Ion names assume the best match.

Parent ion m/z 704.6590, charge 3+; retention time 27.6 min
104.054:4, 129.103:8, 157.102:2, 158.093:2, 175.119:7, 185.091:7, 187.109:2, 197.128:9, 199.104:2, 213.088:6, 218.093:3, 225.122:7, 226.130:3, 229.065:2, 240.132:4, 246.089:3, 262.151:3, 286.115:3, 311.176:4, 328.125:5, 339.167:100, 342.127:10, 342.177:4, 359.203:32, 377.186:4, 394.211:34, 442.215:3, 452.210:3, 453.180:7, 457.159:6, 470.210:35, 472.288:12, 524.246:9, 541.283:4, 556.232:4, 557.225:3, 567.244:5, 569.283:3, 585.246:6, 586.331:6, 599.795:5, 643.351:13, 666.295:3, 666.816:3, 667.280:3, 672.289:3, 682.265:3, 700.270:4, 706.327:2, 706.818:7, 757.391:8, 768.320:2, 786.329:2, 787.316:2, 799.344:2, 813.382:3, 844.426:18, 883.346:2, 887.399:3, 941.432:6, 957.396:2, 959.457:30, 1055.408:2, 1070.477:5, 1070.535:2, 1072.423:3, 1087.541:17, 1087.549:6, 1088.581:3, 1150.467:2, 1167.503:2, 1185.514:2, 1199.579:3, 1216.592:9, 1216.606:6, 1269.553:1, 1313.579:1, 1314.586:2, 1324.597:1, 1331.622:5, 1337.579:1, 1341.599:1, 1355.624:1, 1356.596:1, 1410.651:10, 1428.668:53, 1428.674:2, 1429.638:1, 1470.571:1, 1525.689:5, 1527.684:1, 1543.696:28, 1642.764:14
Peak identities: 175.119 (y1 +R), 262.151 (y2 +S), 359.203 (y3 +P), 472.288 (y4 +L), 586.331 (y5 +N), 643.351 (y6 +G), 757.391 (y7 +N), 844.426 (y8 +S), 959.457 (y9 +D), 1087.549 (y10 +K), 1216.592 (y11 +E), 1331.622 (y12 +D), 1428.674 (y13 +P), 1543.696 (y14 +D), 1642.764 (y15 +V), 887.399 (y16^2 +M), 225.122 (b2 +(pyro)-QL), 339.167 (b3 +N), 470.210 (b4 +M), 569.283 (b5 +V), 158.093 (y1-NH3), 342.177 (y3-NH3), 941.432 (y9-H2O), 1070.535 (y10-NH3), 1199.579 (y11-NH3), 599.795 (y11-H2O^2), 1314.586 (y12-NH3), 1410.651 (y13-H2O), 706.327 (y13-NH3^2), 1525.689 (y14-H2O), 813.382 (y15-NH3^2), 453.180 (b4-NH3), 666.295 (b6-H2O), 667.280 (b6-NH3), 1337.579 (b12-H2O), 197.128 (a2), 311.176 (a3), 442.215 (a4), 541.283 (a5), 185.091 (internal-PS), 213.088 (internal-DP), 246.089 (internal-NM), 286.115 (internal-NGN), 342.127 (internal-PDE), 457.159 (internal-DPDE), 672.289 (internal-PDEKDS), 104.054 (immonium M)
Proposed peptide: (pyro)-QLNMVDPDEKDSNGNLPSR (99%)
Modifications: cyclisation to pyroglutamate on the N-terminus | Formula: C86H138N26O34S | Calculated mass: 2110.9589 Da | Precursor error: -1.8 ppm | Bond coverage: 17 of 18 | Precursor neutral mass: 2110.955 Da | Stretches of unproven order: Q1-L2

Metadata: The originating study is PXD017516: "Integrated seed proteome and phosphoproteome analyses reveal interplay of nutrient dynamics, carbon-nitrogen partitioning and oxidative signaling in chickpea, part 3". Sample origin: Cicer arietinum. Sample conditions: material: seed; extract: TiO2 phosphopeptide enrichment. The digestion used trypsin. Source instrument: TripleTOF 6600.